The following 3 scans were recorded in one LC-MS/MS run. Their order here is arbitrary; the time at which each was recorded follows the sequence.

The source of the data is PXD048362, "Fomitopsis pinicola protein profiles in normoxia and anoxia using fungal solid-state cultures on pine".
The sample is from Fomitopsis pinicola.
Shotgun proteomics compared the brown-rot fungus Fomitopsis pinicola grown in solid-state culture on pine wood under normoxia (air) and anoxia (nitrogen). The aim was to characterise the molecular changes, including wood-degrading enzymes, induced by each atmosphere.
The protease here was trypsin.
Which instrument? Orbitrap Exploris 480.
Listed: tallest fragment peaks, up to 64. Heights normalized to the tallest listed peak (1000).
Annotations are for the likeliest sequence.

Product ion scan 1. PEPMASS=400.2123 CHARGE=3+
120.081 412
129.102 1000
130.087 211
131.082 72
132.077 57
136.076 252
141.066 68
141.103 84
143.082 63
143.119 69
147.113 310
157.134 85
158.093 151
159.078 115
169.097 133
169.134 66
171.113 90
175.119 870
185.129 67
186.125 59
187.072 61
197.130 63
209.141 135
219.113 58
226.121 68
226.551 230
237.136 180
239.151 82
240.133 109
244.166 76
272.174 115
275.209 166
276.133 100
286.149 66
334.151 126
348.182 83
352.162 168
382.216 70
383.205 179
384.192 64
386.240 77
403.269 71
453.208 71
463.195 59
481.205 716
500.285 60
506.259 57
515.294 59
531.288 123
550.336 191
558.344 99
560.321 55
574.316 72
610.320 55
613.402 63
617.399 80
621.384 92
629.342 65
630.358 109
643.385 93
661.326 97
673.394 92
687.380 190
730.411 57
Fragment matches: 147.113 [y1+] | 275.209 [y2+] | 403.269 [y3+] | 550.336 [y4+] | 531.288 [y9++] | 237.136 [b2+] | 352.162 [b3+] | 481.205 [b4+] | 129.102 [y1-H2O+] | 130.087 [y1-NH3+] | 386.240 [y3-NH3+] | 334.151 [b3-H2O+] | 463.195 [b4-H2O+] | 209.141 [a2+] | 453.208 [a4+] | 120.081 [imm F]
Sequences that fit:
#1 HVDEPAFQKK (confident, 99%)
Eluted at 12.2 min

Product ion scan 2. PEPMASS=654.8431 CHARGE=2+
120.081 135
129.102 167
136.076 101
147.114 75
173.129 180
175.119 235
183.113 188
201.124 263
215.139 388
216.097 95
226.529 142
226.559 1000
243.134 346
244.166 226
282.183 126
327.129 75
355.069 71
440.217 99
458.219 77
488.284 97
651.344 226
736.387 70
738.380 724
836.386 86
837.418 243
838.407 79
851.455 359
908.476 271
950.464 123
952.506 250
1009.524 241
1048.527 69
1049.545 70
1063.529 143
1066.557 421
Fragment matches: 175.119 [y1+] | 488.284 [y4+] | 651.344 [y5+] | 738.380 [y6+] | 851.455 [y7+] | 952.506 [y8+] | 1066.557 [y9+] | 243.134 [b2+] | 458.219 [b4+] | 440.217 [b4-H2O+] | 215.139 [a2+] | 173.129 [int(LS-CO)] | 183.113 [int(LS-H2O)] | 201.124 [int(LS)] | 216.097 [int(NT)] | 136.076 [imm Y]
Sequences that fit:
#1 LENTLSYALER (confident, 99%)
Eluted at 55.6 min

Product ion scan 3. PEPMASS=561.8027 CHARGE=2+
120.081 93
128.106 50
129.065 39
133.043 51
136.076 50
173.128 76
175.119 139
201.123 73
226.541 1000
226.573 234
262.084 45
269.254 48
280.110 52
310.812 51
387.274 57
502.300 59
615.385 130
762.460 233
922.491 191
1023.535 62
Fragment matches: 175.119 [y1+] | 387.274 [y3+] | 502.300 [y4+] | 615.385 [y5+] | 762.460 [y6+] | 922.491 [y7+] | 1023.535 [y8+] | 201.123 [b2+] | 173.128 [a2+] | 120.081 [imm F] | 133.043 [imm C(cam)]
Sequences that fit:
#1 VTC(cam)FLDLVR (confident, 99%)
Eluted at 75.4 min